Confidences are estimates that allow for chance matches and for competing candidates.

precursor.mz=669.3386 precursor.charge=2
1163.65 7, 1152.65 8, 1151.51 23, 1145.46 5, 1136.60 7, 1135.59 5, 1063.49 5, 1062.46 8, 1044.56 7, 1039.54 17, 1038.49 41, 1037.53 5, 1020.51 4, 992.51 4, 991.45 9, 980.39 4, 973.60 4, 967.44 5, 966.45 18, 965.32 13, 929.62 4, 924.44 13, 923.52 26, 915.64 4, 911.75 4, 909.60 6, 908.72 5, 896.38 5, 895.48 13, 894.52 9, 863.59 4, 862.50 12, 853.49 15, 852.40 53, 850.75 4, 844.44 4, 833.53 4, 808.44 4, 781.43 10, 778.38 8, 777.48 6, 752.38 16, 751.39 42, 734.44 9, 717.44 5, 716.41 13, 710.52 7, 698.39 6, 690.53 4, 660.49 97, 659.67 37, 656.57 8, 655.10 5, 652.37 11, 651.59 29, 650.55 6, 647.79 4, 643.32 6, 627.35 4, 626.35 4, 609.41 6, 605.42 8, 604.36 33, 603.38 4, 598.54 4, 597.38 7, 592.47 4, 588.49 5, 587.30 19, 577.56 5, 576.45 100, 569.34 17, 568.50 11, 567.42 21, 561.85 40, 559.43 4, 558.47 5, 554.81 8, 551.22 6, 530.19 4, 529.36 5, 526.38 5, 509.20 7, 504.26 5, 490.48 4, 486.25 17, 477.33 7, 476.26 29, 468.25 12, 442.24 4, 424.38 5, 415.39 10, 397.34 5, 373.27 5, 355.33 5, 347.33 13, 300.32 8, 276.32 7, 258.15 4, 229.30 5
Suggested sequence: SVLDATFQEATR
Confidence in the match: high, 99%
Lower-ranked matches: none in contention
Modified residues: none
Calculated mass: 1336.6623 Da
Error: +0.3 ppm
Intensity explained: 63%
Backbone bonds with an ion: 10 of 11
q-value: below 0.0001
Order taken from the database: S1-V2
Peak annotations: y2-H2O 258.15, y2 276.32, b3 300.32, y3 347.33, b5-H2O 468.25, y4 476.26, y4+i 477.33, b5 486.25, y10-H2O(2+) 567.42, b6-H2O 569.34, y10(2+) 576.45, b6 587.30, b6+i 588.49, y5 604.36, y5+i 605.42, parent-H2O(2+) 660.49, b7-H2O 716.41, b7-H2O+i 717.44, b7 734.44, y6 751.39, y6+i 752.38, b8-H2O 844.44, y7 852.40, y7+i 853.49, b8 862.50, b8+i 863.59, y8 923.52, y8+i 924.44, b9 991.45, b9+i 992.51, y9-H2O 1020.51, y9 1038.49, y9+i 1039.54, b10-H2O 1044.56, b10 1062.46, b10+i 1063.49, a11 1135.59, b11-H2O 1145.46, y10 1151.51, y10+i 1152.65, b11 1163.65

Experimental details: Species listed for the study: Bathymodiolus thermophilus and Bathymodiolus azoricus. Proteins were cut into peptides with trypsin. Fragments were measured at unit resolution, so match them within 0.5 m/z.